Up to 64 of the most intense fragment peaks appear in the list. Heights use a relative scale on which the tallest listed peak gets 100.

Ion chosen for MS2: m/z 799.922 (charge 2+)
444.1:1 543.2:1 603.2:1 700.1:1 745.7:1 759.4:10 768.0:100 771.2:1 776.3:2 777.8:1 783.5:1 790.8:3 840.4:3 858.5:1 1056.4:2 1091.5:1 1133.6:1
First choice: [TMT6plex]-TIVTDVFQGSM[Oxidation]R
Match probability: 90%
Modified residues: a TMT 6/10/11-plex tag on the N-terminus and oxidation on M11 | Molecular formula: C66[13C]4H116N17[15N]O22S | Calculated mass: 1597.8337 Da | Intensity explained: 11% | Backbone bonds with an ion: 3 of 11 | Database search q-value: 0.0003 | Protein match: Ubiquitin carboxyl-terminal hydrolase 39 (USP39, Q53GS9) | Protein's organism: Homo sapiens
Annotation:
444.1 1 unassigned
543.2 1 unassigned
603.2 1 unassigned
700.1 1 unassigned
745.7 1 unassigned
759.4 10 b_5
768.0 100 unassigned
771.2 1 unassigned
776.3 2 unassigned
777.8 1 unassigned
783.5 1 unassigned
790.8 3 precursor-H2O++
840.4 3 unassigned
858.5 1 b_6
1056.4 2 unassigned
1091.5 1 unassigned
1133.6 1 b_8

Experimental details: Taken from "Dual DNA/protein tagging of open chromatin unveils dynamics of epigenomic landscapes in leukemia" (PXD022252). The material is from Homo sapiens. The sample: material: nuclear lysate; extract: streptavidin enrichment of biotin-tagged chromatin proteins. Peptides were generated by digestion with trypsin. Spectra were recorded on LTQ Orbitrap using CID fragmentation. MS2 resolution: low (0.5 m/z tolerance).